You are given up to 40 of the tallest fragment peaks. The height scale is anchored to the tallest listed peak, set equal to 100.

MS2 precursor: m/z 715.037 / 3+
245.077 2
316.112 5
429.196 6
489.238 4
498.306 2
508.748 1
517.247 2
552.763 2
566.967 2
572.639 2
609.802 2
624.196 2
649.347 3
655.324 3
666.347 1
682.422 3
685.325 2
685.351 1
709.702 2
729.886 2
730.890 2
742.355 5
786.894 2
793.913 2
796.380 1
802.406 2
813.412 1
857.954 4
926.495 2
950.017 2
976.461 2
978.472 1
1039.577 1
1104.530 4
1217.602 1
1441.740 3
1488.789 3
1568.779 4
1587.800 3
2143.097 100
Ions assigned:
y(5)	655.324
y(6) +S	742.355
y(8) +PH	976.461
y(9)²⁺ +G	517.247
y(10) +A	1104.530
y(10)²⁺	552.763
y(11) +I	1217.602
y(13)²⁺ +QI	729.886
y(14)²⁺ +Q	793.913
y(15)²⁺ +K	857.954
y(17)²⁺ +AL	950.017
b(2) +DE	245.077
b(3) +A	316.112
b(4) +L	429.196
b(6) +KQ	685.351
b(7) +Q	813.412
b(8) +I	926.495
b(9) +I	1039.577
b(14)	1488.789
y(13)-NH3	1441.740
b(7)-NH3	796.380
b(15)-NH3	1568.779
parent	2143.097
internal LKQQ	498.306
Peptide: DEALKQQIIAGPHSPGYYR - 99%
Modified residues: none | Elemental formula: C96H147N27O29 | Calculated monoisotopic mass: 2142.0858 Da | Intensity explained: 83% | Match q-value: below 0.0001 | Organism: Caulobacter vibrioides

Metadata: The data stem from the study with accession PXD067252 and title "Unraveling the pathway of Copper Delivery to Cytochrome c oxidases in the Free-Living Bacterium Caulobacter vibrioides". Taxon: Caulobacter vibrioides NA1000. The sample: strain: NA1000; material: whole cells. The proteins had been digested by trypsin. Recorded on timsTOF Pro.